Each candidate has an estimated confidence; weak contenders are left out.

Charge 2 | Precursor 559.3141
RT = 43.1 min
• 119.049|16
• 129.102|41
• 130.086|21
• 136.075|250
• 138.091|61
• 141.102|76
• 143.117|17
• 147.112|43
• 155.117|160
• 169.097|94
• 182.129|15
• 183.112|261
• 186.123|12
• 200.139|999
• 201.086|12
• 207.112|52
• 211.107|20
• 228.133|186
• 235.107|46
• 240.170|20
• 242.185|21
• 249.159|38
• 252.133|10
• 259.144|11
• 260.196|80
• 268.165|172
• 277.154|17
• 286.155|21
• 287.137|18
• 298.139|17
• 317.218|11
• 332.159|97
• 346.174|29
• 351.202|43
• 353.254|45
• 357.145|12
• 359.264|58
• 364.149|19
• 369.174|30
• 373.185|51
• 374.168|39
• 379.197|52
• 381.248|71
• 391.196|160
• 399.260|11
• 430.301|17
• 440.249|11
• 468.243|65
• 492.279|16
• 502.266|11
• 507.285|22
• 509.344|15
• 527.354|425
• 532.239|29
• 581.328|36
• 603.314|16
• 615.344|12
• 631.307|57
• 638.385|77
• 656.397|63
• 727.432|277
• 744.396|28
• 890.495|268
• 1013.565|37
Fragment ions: y1+ +K 147.112, y2+ +L 260.196, y3+ +V 359.264, y4+ +A 430.301, y5+ +P 527.354, y6+ +E 656.397, y7+ +A 727.432, y8+ +Y 890.495, b2+ +NL 228.133, b3+ +Y 391.196, y1-H2O+ 129.102, y1-NH3+ 130.086, y2-H2O+ 242.185, y6-H2O+ 638.385, b2-NH3+ 211.107, b3-H2O+ 373.185, b3-NH3+ 374.168, a2+ 200.139, int. PA-CO 141.102, int. PA 169.097, int. AE 201.086, int. YA-CO 207.112, int. YA 235.107, int. LY-CO 249.159, int. PAV 268.165, int. LY 277.154, int. AEP 298.139, int. YAE 364.149, int. AEPA 369.174, int. PAVL 381.248, immonium Y 136.075
Top candidate: NLYAEPAVLK
How sure: 0.99
Modifications: none
Matched intensity: 75%
From protein: Ribose-phosphate pyrophosphokinase 1 (PRPS1, P60891)
Taxon: Homo sapiens
Observed mass: 1116.614 Da

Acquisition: Sample species: Homo sapiens. Spectra were acquired by HCD fragmentation.